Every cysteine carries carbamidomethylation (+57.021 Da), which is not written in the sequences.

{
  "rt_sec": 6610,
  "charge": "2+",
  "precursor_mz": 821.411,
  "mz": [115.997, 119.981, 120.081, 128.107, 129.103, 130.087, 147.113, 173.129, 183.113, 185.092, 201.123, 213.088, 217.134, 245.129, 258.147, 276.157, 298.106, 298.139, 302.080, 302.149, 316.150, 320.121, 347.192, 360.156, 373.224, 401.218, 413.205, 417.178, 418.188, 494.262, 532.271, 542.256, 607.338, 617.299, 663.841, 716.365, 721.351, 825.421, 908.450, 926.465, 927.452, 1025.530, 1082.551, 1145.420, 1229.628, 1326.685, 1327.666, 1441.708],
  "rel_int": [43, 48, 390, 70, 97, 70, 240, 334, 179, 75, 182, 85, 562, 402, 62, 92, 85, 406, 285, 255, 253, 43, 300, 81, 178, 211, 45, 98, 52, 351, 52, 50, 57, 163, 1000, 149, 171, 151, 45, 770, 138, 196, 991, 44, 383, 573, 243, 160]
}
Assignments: y1 +K = 147.113; y2 +E = 276.157; y3 +A = 347.192; y4 +F = 494.262; y5 +I = 607.338; y6 +W(diox) = 825.421; y7 +T = 926.465; y8 +V = 1025.530; y9 +G = 1082.551; y10 +F = 1229.628; y11 +P = 1326.685; y11(2+) = 663.841; y12 +D = 1441.708; y12(2+) = 721.351; b2 +VT = 201.123; b3 +D = 316.150; b4 +P = 413.205; b6 +FG = 617.299; b7 +V = 716.365; y1-H2O = 129.103; y1-NH3 = 130.087; y2-H2O = 258.147; y7-H2O = 908.450; b2-H2O = 183.113; b3-H2O = 298.139; b5-H2O = 542.256; a2 = 173.129; DP-CO internal = 185.092; DP internal = 213.088; PF-CO internal = 217.134; PF internal = 245.129; PFG internal = 302.149; DPF internal = 360.156; PFGV internal = 401.218; DPFG internal = 417.178; immonium F = 120.081
First choice: VTDPFGVTW(diox)IFAEK
Probability correct: 0.90
Could also be: none close
Modifications: dioxidation on W9
Chemical formula: C78H112N16O23
Theoretical neutral mass: 1640.8086 Da
Cleavages seen: 12 of 13
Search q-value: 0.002

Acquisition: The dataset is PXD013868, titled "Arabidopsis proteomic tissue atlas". Organism: Arabidopsis thaliana. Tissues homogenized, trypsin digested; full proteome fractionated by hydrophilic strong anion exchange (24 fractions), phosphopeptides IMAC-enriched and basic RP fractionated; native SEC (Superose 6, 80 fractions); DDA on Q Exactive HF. Sample details: strain: Columbia-0; genotype: wild type. Cleavage enzyme: trypsin. These are HCD spectra acquired on Q Exactive HF.